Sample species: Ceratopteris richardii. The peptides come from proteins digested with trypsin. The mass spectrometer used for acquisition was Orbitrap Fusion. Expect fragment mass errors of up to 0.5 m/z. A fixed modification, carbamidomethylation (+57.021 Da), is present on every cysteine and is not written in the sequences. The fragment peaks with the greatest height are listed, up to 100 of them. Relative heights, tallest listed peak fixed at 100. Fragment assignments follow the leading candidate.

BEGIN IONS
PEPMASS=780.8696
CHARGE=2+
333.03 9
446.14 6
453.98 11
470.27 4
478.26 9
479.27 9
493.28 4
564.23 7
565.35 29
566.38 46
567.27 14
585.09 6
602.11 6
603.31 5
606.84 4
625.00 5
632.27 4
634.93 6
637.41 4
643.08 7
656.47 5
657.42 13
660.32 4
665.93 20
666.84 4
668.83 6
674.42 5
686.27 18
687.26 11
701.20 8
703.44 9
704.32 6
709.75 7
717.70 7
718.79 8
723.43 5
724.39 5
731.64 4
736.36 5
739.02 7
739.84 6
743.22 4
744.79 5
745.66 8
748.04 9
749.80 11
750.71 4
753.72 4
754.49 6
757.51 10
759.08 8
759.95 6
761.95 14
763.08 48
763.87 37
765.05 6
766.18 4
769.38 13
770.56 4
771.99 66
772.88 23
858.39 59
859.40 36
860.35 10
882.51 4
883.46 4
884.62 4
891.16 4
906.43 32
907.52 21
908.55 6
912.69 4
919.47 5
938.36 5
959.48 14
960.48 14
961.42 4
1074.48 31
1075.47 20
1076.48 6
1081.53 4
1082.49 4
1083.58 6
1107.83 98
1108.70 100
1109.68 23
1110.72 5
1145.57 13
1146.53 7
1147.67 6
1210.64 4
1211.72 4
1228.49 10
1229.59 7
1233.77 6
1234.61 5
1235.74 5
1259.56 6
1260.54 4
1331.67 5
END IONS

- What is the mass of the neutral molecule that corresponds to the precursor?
  The expression (m/z − 1.00728) × 2 evaluates to 1559.725 Da.

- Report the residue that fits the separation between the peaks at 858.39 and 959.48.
  The separation is 101.09, consistent with threonine (T) at residue mass 101.05.

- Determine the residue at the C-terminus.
  Arginine, written R.

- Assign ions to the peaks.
  y3 at 333.03; y4 at 446.14; y6 at 632.27; y8 at 858.39; y9 at 959.48; y10 at 1074.48; y11 at 1145.57; y12 at 1259.56; y13 2+ at 665.93; b6 at 602.11; b7 at 703.44; b12 at 1228.49; b5-NH3 at 470.27; b6-NH3 at 585.09; b7-NH3 at 686.27; b12-H2O at 1210.64; precursor-H2O 2+ at 771.99; y8 isotope at 859.40; y10 isotope at 1075.47; y11 isotope at 1146.53; b12 isotope at 1229.59; y12 isotope at 1260.54

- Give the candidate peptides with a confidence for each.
  VMANADTPEDAISAR (confidence 99%)

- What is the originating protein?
  Pyruvate, phosphate dikinase (KP509_21G000900, A0A8T2S8S2), residues 620 to 634.

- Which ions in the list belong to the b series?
  b6, b7 and b12.

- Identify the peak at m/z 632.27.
  That peak, m/z 632.27, is y6: the last 6 residues (DAISAR), charge 1+.

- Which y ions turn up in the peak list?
  y3, y4, y6, y8, y9, y10, y11, y12 and y13.